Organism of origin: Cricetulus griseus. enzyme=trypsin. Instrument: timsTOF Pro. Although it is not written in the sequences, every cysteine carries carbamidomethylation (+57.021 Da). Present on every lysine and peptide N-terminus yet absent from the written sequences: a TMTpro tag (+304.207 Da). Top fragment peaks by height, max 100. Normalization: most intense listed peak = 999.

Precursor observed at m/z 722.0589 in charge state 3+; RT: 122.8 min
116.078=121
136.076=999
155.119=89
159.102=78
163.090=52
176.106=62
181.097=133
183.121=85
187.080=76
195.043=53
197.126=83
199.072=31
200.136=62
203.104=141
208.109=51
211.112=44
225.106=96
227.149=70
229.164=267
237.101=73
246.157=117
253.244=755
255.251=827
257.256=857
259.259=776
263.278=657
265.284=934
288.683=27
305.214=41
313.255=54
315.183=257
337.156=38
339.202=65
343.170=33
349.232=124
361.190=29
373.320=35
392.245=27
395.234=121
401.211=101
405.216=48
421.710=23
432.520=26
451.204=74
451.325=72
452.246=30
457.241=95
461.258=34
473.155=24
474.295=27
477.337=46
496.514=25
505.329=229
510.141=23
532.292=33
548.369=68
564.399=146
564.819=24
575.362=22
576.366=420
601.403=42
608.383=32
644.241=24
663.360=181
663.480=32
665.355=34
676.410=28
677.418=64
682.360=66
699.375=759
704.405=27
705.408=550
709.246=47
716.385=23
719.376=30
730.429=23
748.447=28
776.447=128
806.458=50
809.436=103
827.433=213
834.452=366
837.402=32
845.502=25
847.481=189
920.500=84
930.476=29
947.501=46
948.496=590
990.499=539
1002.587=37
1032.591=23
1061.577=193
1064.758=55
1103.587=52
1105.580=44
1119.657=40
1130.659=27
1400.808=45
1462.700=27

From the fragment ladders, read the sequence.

From precursor m/z 722.0589 and charge 3+, the neutral mass comes to 2163.155 Da.

The y series is read from the C-terminus and starts from water plus a proton (19.018):
y2 246.157: +227.139 = possibly A + R, or L/I + N, or Q + V (order not shown)
y ion 699.375: +453.218 = a gap (residues unknown)
y ion 827.433: +128.058 = Q
y ion 990.499: +163.066 = Y
y ion 1103.587: +113.088 = L/I
Step from the final y ion to the whole peptide (MH+): 1060.58 = a gap (residues unknown)

In the b series, reading runs from the N-terminus and begins at a proton (1.007):
b1 392.245: +391.238 = S with the terminal +304.21
b2 505.329: +113.084 = L/I
b3 576.366: +71.037 = A
b4 705.408: +129.042 = E
b5 834.452: +129.044 = E
b6 948.496: +114.044 = N
b7 1061.577: +113.081 = L/I

Putting the steps together: SLAEENLLYQ<gap 453.218><gap 227.139>. This is not a full sequence. Leu and Ile weigh the same, so both are written L.

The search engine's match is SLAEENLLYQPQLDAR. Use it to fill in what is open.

453.218 = PQLD (calculated 453.222)
227.139 = AR (calculated 227.138)
The peptide's calculated mass is 2163.150 Da.

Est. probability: 0.99
Labelled peaks: Imm-Y = 136.076, y3^2+ = 181.097, y2 = 246.157, cleaved tag = 305.214, int. PQL = 339.202, y3-H2O = 343.170, b1 = 392.245, y7-H2O^2+ = 405.216, y4-NH3 = 457.241, a2 = 477.337, b2 = 505.329, a3 = 548.369, b3 = 576.366, a4 = 677.418, y6-NH3 = 682.360, y6 = 699.375, b4 = 705.408, parent-NH3^3+ = 716.385, a5 = 806.458, y7 = 827.433, b5 = 834.452, a6 = 920.500, b6-H2O = 930.476, b6 = 948.496, y8 = 990.499, b7 = 1061.577, y9 = 1103.587